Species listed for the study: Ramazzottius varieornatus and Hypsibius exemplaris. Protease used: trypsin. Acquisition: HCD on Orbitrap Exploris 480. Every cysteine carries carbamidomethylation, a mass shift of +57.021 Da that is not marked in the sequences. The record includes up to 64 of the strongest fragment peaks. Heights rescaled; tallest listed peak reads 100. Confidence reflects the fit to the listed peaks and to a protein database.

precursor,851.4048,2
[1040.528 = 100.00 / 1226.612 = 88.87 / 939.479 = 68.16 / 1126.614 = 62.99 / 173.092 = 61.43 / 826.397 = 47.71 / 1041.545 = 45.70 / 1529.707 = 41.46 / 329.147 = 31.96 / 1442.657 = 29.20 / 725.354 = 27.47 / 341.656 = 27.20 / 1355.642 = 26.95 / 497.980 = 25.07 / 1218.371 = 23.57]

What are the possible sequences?
TASSEWTLTNEFTSK 99%

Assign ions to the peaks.
ion	m/z
b2	173.092
b4-H2O	329.147
y6	725.354
y7	826.397
y8	939.479
y9	1040.528
y10	1226.612
y11	1355.642
y12	1442.657
y13	1529.707